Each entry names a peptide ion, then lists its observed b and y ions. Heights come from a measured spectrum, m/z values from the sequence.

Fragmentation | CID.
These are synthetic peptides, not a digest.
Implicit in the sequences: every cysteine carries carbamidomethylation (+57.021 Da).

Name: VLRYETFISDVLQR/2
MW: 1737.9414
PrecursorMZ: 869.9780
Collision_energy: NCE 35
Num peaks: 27
303.1775 20 y2
369.2609 80 b3
416.2616 40 y3
515.3300 869 y4
532.3242 30 b4
604.3195 10 y10 2+
612.8166 30 b10 2+
630.3569 40 y5
661.3668 180 b5
662.3508 80 b11 2+
717.3890 150 y6
718.8928 60 b12 2+
762.4145 30 b6
763.9017 50 y12 2+
820.4437 30 y13 2+
830.4730 130 y7
909.4828 90 b7
977.5414 120 y8
1022.5670 100 b8
1078.5891 320 y9
1109.5990 30 b9
1207.6317 140 y10
1224.6259 999 b10
1323.6943 100 b11
1370.6951 210 y11
1436.7784 80 b12
1564.8369 130 b13

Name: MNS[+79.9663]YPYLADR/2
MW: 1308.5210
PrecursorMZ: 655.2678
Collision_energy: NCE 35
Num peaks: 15
246.0907 90 b2
290.1459 70 y2
361.1830 160 y3
367.6952 60 y6 2+
413.0891 50 b3
449.2269 20 y7 2+
474.2671 90 y4
576.1524 40 b4
589.7476 70 y9 2+
637.3304 240 y5
734.3832 999 y6
897.4465 130 y7
1064.4448 80 y8
1135.4166 20 b9
1178.4878 20 y9

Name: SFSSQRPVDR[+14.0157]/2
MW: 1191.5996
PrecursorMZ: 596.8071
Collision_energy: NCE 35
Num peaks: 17
189.1346 250 y1
235.1077 30 b2
304.1616 40 y2
322.1397 10 b3
328.6956 20 y5 2+
392.7249 30 y6 2+
395.6957 10 b7 2+
436.2408 20 y7 2+
445.2299 10 b8 2+
479.7569 40 y8 2+
500.2827 210 y4
502.7434 10 b9 2+
537.2303 20 b5
553.2911 270 y9 2+
693.3315 120 b6
889.4526 30 b8
1004.4796 999 b9

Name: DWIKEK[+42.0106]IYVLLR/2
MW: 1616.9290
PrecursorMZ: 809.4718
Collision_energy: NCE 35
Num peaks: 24
288.2030 40 y2
302.1135 330 b2
401.2871 170 y3
415.1976 100 b3
500.3555 210 y4
543.2925 20 b4
602.3766 420 y9 2+
609.3319 20 b9 2+
658.9186 549 y10 2+
663.4188 370 y5
665.8739 50 b10 2+
672.3351 130 b5
751.9583 999 y11 2+
776.5029 330 y6
842.4407 110 b6
946.6084 460 y7
955.5247 130 b7
1075.6510 949 y8
1118.5880 90 b8
1203.7460 420 y9
1217.6565 110 b9
1316.8301 40 y10
1330.7406 60 b10
1443.8246 70 b11

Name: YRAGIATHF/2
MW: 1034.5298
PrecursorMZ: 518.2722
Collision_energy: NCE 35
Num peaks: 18
166.0863 81 y1
294.6606 351 y5 2+
303.1452 472 y2
320.1717 67 b2
358.6899 230 y7 2+
367.2032 27 b7 2+
391.2088 40 b3
404.1928 364 y3
435.7327 999 b8 2+
436.7405 432 y8 2+
448.2303 13 b4
475.2299 95 y4
561.3143 149 b5
632.3515 310 b6
645.3355 27 y6
716.3726 257 y7
733.3992 959 b7
870.4581 162 b8

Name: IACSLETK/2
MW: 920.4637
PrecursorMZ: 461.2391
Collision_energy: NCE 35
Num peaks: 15
147.1128 10 y1
185.1284 210 b2
248.1605 100 y2
345.1591 120 b3
369.1786 220 y6 2+
377.2031 40 y3
404.6971 50 y7 2+
432.1911 10 b4
490.2871 60 y4
545.2752 20 b5
577.3192 250 y5
674.3178 60 b6
737.3498 999 y6
775.3655 10 b7
808.3869 240 y7

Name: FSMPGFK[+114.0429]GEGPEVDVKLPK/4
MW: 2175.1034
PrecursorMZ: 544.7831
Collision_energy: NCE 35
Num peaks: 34
162.4530 10 y4 3+
235.1077 70 b2
243.1759 10 y4 2+
244.1656 30 y2
292.7101 90 y5 2+
350.2236 10 y6 2+
357.2496 30 y3
361.2133 10 y10 3+
366.1482 20 b3
399.7578 40 y7 2+
423.2346 10 y12 3+
455.2180 30 b7 2+
483.7287 40 b8 2+
485.3446 30 y4
503.9472 220 y13 3+
512.8055 80 y9 2+
520.2224 20 b5
552.9700 20 y14 3+
571.9772 60 y15 3+
584.4130 20 y5
604.3281 849 y16 3+
625.2872 10 b11 2+
634.3483 370 y12 2+
644.9890 10 b17 3+
648.0083 999 y17 3+
667.2908 40 b6
677.3399 120 b18 3+
689.8085 10 b12 2+
699.4399 50 y6
755.4172 20 y13 2+
796.8561 50 b14 2+
798.5084 20 y7
857.4622 10 y15 2+
905.9885 70 y16 2+

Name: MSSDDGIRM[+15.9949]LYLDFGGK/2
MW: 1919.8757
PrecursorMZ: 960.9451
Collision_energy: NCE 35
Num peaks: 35
408.2242 999 y4
421.1388 22 b4
505.2075 22 b9 2+
523.2511 236 y5
530.2626 22 y9 2+
536.1657 135 b5
593.1872 11 b6
636.3351 202 y6
643.2812 34 b11 2+
664.8552 22 y11 2+
693.3659 965 y12 2+
699.8232 22 b12 2+
706.2712 22 b7
750.8794 460 y13 2+
757.3367 34 b13 2+
799.3985 168 y7
808.3929 90 y14 2+
830.8709 101 b14 2+
851.9089 67 y15 2+
859.3817 135 b15 2+
862.3723 135 b8
887.8924 101 b16 2+
895.4249 101 y16 2+
912.4825 56 y8
1009.4077 34 b9
1059.5179 90 y9
1122.4918 135 b10
1215.6190 79 y10
1285.5552 191 b11
1385.7246 135 y12
1398.6392 247 b12
1513.6661 954 b13
1660.7345 101 b14
1717.7560 34 b15
1774.7775 34 b16

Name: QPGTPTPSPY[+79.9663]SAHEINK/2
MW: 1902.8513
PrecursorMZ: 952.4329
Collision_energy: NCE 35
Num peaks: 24
374.2398 50 y3
503.2824 60 y4
521.2237 20 y8 2+
582.2882 20 b6
640.3413 90 y5
661.7925 60 y11 2+
679.3409 30 b7
711.3784 50 y6
712.3163 30 y12 2+
760.8427 509 y13 2+
766.3730 20 b8
798.4105 60 y7
811.3665 60 y14 2+
822.3587 50 b15 2+
839.8773 999 y15 2+
863.4258 30 b9
879.3802 80 b16 2+
888.4036 290 y16 2+
1138.4929 200 y9
1225.5249 30 y10
1322.5776 779 y11
1423.6254 30 y12
1520.6781 90 y13
1678.7472 30 y15

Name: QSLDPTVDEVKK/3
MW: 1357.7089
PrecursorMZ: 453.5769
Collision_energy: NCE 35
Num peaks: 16
147.1128 61 y1
275.2078 30 y2
309.6765 61 y5 2+
359.2107 121 y6 2+
374.2762 182 y3
409.7346 61 y7 2+
444.2089 999 b4
458.2609 969 y8 2+
503.3188 61 y4
515.7744 696 y9 2+
572.3164 212 y10 2+
606.8090 121 b11 2+
615.8325 61 y11 2+
618.3457 182 y5
717.4141 151 y6
818.4618 30 y7